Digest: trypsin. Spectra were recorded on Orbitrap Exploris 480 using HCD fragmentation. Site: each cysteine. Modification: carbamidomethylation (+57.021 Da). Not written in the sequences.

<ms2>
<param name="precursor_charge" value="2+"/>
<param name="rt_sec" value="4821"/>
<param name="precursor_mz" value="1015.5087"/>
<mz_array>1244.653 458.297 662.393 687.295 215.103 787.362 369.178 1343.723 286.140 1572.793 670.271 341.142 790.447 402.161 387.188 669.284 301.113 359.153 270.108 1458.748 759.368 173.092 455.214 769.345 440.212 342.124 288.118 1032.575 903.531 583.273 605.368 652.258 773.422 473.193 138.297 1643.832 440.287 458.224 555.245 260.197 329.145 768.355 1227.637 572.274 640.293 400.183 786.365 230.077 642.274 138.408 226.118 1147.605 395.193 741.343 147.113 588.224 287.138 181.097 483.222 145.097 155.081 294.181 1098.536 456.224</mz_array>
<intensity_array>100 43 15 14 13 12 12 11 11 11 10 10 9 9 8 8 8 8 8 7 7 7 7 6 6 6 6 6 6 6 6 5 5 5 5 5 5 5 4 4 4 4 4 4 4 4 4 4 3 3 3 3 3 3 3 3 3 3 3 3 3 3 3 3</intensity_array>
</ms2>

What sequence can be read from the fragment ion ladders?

The neutral mass calculated from the precursor m/z 1015.5087 and charge 2+ is 2029.003 Da.

From a start of water plus a proton (19.018), the y ions read from the C-terminal end:
y1 147.113: +128.095 = K
y2 260.197: +113.084 = L/I
y4 458.297: +198.100 = perhaps P + T (order unknown)
y5 605.368: +147.071 = F
y6 662.393: +57.025 = G
y7 790.447: +128.054 = Q
y8 903.531: +113.084 = L/I
y9 1032.575: +129.044 = E
y10 1147.605: +115.030 = D
y11 1244.653: +97.048 = P
y12 1343.723: +99.070 = V
y13 1458.748: +115.025 = D
y14 1572.793: +114.045 = N
y15 1643.832: +71.039 = A
MH+ minus the last y ion: 386.18 = an unassigned stretch

b ladder, read from the N-terminal end, beginning with a proton (1.007):
b2 215.103: +214.096 = perhaps D + V (order unknown)
b3 286.140: +71.037 = A
b4 387.188: +101.048 = T
b5 458.224: +71.036 = A
b6 572.274: +114.050 = N
b7 687.295: +115.021 = D
b8 786.365: +99.070 = V

Reading, N- to C-terminus: <gap 214.096>ATANDVPDELQGF<gap 198.100>LK (unresolved stretches are given as masses). L stands for leucine or isoleucine, which have the same mass.

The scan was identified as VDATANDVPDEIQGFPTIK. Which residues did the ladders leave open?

214.096: VD, 214.095 by calculation
198.100: PT, 198.100 by calculation
Whole peptide: calculated 2029.000 Da, measured 2029.003.

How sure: 99%
Interpreted peaks:
147.11,y1
260.20,y2
458.30,y4
605.37,y5
662.39,y6
790.45,y7
903.53,y8
1032.58,y9
1147.61,y10
1244.65,y11
1343.72,y12
1458.75,y13
1572.79,y14
1643.83,y15
215.10,b2
286.14,b3
387.19,b4
458.22,b5
572.27,b6
687.30,b7
786.37,b8
440.29,y4-H2O
773.42,y7-NH3
1227.64,y11-NH3
369.18,b4-H2O
440.21,b5-H2O
555.25,b6-NH3
669.28,b7-H2O
670.27,b7-NH3
768.36,b8-H2O
769.35,b8-NH3
145.10,AT-CO internal
155.08,AT-H2O internal
173.09,AT internal
230.08,ND internal
270.11,DAT-H2O internal
287.14,TAN internal
288.12,DAT internal
301.11,AND internal
329.15,NDV internal
400.18,ANDV internal
402.16,TAND internal
455.21,PDEI internal
583.27,PDEIQ internal
640.29,PDEIQG internal